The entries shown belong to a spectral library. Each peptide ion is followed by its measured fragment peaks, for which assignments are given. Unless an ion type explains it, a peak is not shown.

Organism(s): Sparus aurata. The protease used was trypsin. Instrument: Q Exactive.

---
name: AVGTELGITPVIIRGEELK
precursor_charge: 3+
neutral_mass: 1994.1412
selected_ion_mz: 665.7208
msms:
  - [141.065, 14, "GT-H2O internal"]
  - [143.117, 100, "a2"]
  - [147.112, 33, "y1"]
  - [159.076, 14, "GT internal"]
  - [169.132, 8, "PV-CO internal"]
  - [171.112, 54, "b2"]
  - [197.127, 11, "PV internal"]
  - [215.138, 16, "IT internal"]
  - [228.133, 12, "b3"]
  - [231.096, 9, "TE internal"]
  - [243.133, 9, "EL internal"]
  - [260.195, 22, "y2"]
  - [270.107, 26, "GTE-H2O internal"]
  - [272.159, 14, "GIT internal"]
  - [288.117, 15, "GTE internal"]
  - [300.154, 9, "ELG internal"]
  - [311.169, 9, "b4-H2O"]
  - [329.180, 9, "b4"]
  - [385.242, 8, "LGIT internal"]
  - [440.211, 14, "b5-H2O"]
  - [458.221, 10, "b5"]
  - [553.295, 9, "b6-H2O"]
  - [577.347, 56, "y10++"]
  - [627.870, 44, "y11++"]
  - [712.923, 46, "y13++"]
  - [769.465, 26, "y14++"]
  - [844.485, 8, "y7"]
  - [913.020, 16, "y17++"]
  - [957.568, 13, "y8"]
  - [1153.688, 85, "y10"]
  - [1254.734, 32, "y11"]
  - [1424.839, 12, "y13"]
Match probability: 99%